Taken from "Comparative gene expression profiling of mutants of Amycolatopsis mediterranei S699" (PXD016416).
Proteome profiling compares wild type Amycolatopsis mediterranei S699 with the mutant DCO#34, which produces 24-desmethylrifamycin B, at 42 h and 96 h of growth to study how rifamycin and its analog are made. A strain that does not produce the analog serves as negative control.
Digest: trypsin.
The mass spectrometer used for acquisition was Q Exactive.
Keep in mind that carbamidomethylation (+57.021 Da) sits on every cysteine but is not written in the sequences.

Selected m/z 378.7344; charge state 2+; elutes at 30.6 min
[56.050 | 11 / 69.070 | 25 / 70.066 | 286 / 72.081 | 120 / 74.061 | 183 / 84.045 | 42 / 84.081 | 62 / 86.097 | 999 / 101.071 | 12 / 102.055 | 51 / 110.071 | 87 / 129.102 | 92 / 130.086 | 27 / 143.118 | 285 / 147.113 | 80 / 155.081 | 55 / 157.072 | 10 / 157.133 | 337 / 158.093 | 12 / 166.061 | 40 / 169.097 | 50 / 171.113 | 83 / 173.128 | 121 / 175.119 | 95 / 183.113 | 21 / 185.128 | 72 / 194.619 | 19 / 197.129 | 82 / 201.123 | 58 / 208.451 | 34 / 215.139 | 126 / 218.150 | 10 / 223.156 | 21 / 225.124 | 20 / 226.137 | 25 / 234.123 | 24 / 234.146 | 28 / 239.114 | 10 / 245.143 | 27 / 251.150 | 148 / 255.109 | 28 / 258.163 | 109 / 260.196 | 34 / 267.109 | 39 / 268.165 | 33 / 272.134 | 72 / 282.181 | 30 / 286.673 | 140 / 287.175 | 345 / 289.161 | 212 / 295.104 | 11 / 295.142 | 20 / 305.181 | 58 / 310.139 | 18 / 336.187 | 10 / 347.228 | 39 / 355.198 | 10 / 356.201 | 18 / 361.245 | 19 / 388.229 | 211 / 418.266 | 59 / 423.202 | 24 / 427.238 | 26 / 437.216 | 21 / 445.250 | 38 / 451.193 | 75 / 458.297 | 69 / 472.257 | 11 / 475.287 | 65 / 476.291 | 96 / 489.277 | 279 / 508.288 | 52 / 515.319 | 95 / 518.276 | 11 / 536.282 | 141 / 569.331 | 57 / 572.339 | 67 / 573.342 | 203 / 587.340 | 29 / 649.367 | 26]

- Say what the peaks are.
  70.07: Imm-P, 84.08: Imm-K-NH3, 86.10: Imm-L/I, 129.10: y1-H2O, 130.09: y1-NH3, 147.11: y1, 157.13: a2, 185.13: b2, 201.12: y2-NH3, 218.15: y2, 268.17: int. LPG, 282.18: b3, 286.67: y6^2+, 287.18: y3-H2O, 305.18: y3, 355.20: int. PGIS, 418.27: y4, 475.29: y5, 572.34: y6

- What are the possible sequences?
  1. ALPGISAK: 0.99

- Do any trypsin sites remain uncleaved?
  It has none.

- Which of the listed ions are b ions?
  b2 and b3.

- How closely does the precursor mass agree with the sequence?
  Expected m/z 378.7343; deviation +0.1 ppm.